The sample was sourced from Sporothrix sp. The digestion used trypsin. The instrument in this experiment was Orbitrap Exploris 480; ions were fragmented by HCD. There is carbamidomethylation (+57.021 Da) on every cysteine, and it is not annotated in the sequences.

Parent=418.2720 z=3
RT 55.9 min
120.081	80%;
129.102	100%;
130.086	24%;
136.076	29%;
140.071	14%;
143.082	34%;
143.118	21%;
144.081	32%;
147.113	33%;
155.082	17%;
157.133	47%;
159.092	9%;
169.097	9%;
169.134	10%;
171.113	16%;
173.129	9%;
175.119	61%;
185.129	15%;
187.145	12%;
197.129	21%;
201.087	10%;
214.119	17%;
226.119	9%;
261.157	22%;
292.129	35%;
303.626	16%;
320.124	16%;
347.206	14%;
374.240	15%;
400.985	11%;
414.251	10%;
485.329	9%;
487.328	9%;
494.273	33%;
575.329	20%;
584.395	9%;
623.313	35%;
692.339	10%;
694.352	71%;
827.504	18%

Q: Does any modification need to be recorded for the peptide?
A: Modifications to report: none.

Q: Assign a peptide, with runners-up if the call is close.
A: ALLKPAATLLNK - confident

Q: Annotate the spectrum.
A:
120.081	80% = ?;
129.102	100% = y1-H2O;
130.086	24% = y1-NH3;
136.076	29% = ?;
140.071	14% = ?;
143.082	34% = ?;
143.118	21% = ?;
144.081	32% = ?;
147.113	33% = y1;
155.082	17% = ?;
157.133	47% = a2;
159.092	9% = ?;
169.097	9% = ?;
169.134	10% = ?;
171.113	16% = ?;
173.129	9% = ?;
175.119	61% = ?;
185.129	15% = b2;
187.145	12% = ?;
197.129	21% = ?;
201.087	10% = ?;
214.119	17% = ?;
226.119	9% = ?;
261.157	22% = y2;
292.129	35% = ?;
303.626	16% = ?;
320.124	16% = ?;
347.206	14% = ?;
374.240	15% = y3;
400.985	11% = ?;
414.251	10% = y8²⁺;
485.329	9% = ?;
487.328	9% = y4;
494.273	33% = ?;
575.329	20% = ?;
584.395	9% = ?;
623.313	35% = ?;
692.339	10% = ?;
694.352	71% = ?;
827.504	18% = y8

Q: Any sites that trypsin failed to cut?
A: Zero missed sites.

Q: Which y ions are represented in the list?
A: y1, y2, y3, y4 and y8.